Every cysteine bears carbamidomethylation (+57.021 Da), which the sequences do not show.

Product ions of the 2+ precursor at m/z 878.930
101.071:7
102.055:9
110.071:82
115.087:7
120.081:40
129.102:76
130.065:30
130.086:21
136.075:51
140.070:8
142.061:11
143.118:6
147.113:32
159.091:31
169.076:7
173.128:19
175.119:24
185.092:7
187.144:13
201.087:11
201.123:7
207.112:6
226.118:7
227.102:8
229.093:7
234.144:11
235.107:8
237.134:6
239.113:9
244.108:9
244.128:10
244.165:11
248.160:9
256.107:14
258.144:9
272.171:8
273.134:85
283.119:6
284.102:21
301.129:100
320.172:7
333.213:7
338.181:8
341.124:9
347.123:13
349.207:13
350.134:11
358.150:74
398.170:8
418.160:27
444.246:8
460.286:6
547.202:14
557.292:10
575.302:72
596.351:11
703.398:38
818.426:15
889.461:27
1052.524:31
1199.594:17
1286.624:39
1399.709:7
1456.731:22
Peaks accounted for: 147.113 [y1 +K] | 248.160 [y2 +T] | 349.207 [y3 +T] | 575.302 [y5 +PE] | 703.398 [y6 +K] | 818.426 [y7 +D] | 889.461 [y8 +A] | 1052.524 [y9 +Y] | 1199.594 [y10 +F] | 1286.624 [y11 +S] | 1399.709 [y12 +L] | 1456.731 [y13 +G] | 301.129 [b2 +NW] | 358.150 [b3 +G] | 129.102 [y1-H2O] | 130.086 [y1-NH3] | 557.292 [y5-H2O] | 283.119 [b2-H2O] | 284.102 [b2-NH3] | 341.124 [b3-NH3] | 273.134 [a2] | 173.128 [LS-CO internal] | 201.123 [LS internal] | 207.112 [SF-CO internal] | 227.102 [PE internal] | 235.107 [SF internal] | 244.108 [WG internal] | 244.128 [DK internal] | 258.144 [GLS internal] | 350.134 [YAD internal] | 398.170 [SFY internal] | 102.055 [imm. E] | 120.081 [imm. F] | 136.075 [imm. Y] | 159.091 [imm. W]
Best hit: NWGLSFYADKPETTK
Certainty: 99%
PTMs: none; Monoisotopic mass: 1755.8468 Da; Cleavages seen: 12 of 14; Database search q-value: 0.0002; Protein: Alpha-1-acid glycoprotein 2 (ORM2, P19652); Position in protein: 139-153; Species: Homo sapiens; Neutral mass: 1755.845 Da; Order not shown by the fragments: N1-W2, P11-E12

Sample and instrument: Species listed for the study: Homo sapiens and Mycobacterium tuberculosis H37Rv. Experimental condition: material: exhaled breath condensate; extract: total protein, trypsin digest. Digestion was done with trypsin. Spectra were acquired on Q Exactive HF-X.